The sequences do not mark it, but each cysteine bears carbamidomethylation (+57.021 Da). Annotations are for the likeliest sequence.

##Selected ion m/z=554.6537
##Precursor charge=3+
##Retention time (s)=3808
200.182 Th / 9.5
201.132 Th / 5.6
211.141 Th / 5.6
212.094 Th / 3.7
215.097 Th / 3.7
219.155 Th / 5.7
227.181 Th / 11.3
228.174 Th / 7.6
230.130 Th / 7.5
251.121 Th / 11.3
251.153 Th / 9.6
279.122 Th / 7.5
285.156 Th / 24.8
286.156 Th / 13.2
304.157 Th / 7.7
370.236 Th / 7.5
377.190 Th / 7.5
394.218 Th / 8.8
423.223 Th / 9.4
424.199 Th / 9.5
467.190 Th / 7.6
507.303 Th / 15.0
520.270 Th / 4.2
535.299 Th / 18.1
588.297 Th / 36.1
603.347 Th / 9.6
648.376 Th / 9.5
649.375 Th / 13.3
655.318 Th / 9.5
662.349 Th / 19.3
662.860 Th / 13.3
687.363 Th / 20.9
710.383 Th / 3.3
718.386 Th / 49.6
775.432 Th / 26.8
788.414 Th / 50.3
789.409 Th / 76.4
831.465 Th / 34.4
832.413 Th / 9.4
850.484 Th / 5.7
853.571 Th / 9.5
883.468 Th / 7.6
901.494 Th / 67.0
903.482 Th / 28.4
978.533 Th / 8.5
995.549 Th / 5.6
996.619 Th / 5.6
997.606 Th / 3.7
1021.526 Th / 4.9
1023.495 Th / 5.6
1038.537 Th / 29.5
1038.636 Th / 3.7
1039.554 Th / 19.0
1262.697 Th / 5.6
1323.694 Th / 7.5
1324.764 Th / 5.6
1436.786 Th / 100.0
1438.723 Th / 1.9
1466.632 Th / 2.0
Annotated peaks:
- y(2) +ER, 304.157
- y(4) +FH, 588.297
- y(5) +V, 687.363
- y(6) +T, 788.414
- y(7) +I, 901.494
- y(8) +H, 1038.537
- y(12)^2, 718.386
- b(2) +LI, 227.181
- y(2)-H2O, 286.156
- y(3)-NH3, 424.199
- y(7)-H2O, 883.468
- y(8)-NH3, 1021.526
- int(IGN), 285.156
Peptide matches:
  LIIGNLHITVFHER: 99%
Precursor mass error: -1.2 ppm; Precursor neutral mass: 1660.939 Da

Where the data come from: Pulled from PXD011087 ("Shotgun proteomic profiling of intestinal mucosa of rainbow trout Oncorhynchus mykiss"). Organism: Oncorhynchus mykiss. Conditions of this sample: material: posterior intestinal mucosa; treatment: Yersinia ruckeri biotype 2 (A7959-11) bath exposure; time: 3 days post exposure; extract: FASP tryptic digest. Digestion protease: trypsin. Instrument | TripleTOF 5600.